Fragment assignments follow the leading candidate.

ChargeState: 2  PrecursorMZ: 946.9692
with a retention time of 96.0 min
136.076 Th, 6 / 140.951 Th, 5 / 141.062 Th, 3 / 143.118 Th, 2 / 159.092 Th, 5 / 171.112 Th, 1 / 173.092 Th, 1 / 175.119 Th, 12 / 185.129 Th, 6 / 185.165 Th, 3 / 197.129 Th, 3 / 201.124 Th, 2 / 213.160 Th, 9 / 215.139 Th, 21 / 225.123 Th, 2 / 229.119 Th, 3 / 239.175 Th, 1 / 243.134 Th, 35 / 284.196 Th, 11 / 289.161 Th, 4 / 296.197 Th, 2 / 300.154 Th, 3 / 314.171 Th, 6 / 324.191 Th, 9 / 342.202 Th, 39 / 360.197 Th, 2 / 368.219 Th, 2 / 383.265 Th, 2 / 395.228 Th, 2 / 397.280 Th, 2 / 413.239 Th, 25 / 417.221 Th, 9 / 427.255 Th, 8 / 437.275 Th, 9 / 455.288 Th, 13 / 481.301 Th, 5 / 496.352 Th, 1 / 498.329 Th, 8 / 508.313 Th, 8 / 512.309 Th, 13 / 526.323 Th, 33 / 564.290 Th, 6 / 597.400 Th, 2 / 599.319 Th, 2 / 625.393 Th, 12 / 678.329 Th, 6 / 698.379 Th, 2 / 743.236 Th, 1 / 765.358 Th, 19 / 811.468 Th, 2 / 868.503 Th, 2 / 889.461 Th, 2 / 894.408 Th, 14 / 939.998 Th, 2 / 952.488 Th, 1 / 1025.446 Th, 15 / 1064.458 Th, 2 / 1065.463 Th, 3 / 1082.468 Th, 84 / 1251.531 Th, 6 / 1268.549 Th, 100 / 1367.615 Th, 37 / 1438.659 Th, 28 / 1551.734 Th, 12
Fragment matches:
175.119	y1 +R
289.161	y2 +N
360.197	y3 +A
417.221	y4 +G
564.290	y5 +F
678.329	y6 +N
765.358	y7 +S
894.408	y8 +E
1025.446	y9 +M
1082.468	y10 +G
1268.549	y11 +W
1367.615	y12 +V
1438.659	y13 +A
1551.734	y14 +L
243.134	b2 +EI
342.202	b3 +V
455.288	b4 +L
526.323	b5 +A
625.393	b6 +V
811.468	b7 +W
868.503	b8 +G
1064.458	y10-18
1251.531	y11-17
225.123	b2-18
324.191	b3-18
437.275	b4-18
508.313	b5-18
215.139	a2
498.329	a5
597.400	a6
143.118	int AV-28
171.112	int AV
185.129	int LA
185.165	int IV-28
213.160	int IV
284.196	int VLA
383.265	int VLAV
397.280	int IVLA
159.092	W immonium
Likeliest peptide: EIVLAVWGMESNFGANR - 99%
Modified residues: none
Calculated monoisotopic mass: 1891.9251 Da
Error: -0.6 ppm
Intensity explained: 85%
Backbone bonds with an ion: 15 of 16
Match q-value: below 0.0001
From protein: Lytic murein transglycosylase (Pden_2510, A1B503)
Residues: 138-154
Species: Paracoccus denitrificans
Order not fixed by the main ion series: E1-I2

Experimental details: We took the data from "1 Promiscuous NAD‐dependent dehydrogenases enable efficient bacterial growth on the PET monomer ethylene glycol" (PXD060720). This sample is of Paracoccus denitrificans SD1 origin. The sample: material: cells. Digestion enzyme: trypsin. Mass spectrometer: Orbitrap Exploris 480. Fragmentation method: HCD.